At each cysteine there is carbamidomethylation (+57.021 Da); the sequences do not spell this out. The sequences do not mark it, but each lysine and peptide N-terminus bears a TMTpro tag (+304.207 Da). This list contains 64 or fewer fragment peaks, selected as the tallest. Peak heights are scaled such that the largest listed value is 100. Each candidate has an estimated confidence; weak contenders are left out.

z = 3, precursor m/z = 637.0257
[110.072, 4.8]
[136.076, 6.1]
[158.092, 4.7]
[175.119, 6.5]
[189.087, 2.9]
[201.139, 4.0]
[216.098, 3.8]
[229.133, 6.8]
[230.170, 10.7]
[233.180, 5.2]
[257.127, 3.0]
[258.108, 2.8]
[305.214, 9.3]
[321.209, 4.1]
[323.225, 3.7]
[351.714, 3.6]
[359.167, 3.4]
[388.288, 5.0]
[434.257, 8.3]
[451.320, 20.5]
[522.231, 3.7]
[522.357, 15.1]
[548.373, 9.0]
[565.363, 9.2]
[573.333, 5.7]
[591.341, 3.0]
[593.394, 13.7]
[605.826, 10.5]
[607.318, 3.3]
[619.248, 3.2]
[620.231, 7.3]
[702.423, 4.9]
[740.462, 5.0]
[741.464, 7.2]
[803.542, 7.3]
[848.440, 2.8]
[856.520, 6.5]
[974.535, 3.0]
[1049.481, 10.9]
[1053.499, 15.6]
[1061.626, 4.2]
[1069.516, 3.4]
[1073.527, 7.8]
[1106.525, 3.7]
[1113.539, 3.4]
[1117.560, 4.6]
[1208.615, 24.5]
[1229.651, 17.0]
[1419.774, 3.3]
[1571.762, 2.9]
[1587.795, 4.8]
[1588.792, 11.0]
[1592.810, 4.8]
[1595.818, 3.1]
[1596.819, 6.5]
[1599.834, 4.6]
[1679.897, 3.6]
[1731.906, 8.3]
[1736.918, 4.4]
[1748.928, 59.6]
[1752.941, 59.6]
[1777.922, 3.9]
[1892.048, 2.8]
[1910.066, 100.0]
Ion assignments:
451.320 y1
548.373 y2
803.542 y4
1061.626 y6
1419.774 y9
591.341 b3
848.440 b5
1106.525 b7
573.333 b3-H2O
305.214 cleaved tag
Match: GQTQEEEVRPK [probable]
Chemical formula: C69[13C]14H139N19[15N]4O27; Precursor mass error: -0.5 ppm; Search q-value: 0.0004; Protein match: Protein CASC3 (CASC3, A0A9F2Q2R6); Organism: Python bivittatus; Measured neutral mass: 1908.055 Da

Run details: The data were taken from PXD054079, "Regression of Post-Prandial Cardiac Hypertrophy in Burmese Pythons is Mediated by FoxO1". The sample derives from Python bivittatus. Sample conditions: material: heart ventricle tissue; mixed: pooled feeding timepoints (TMT multiplex). Peptides were generated by digestion with trypsin. What were the spectra measured on? Q Exactive HF-X. Fragments with a clear isotope pattern were recalculated as singly charged ions.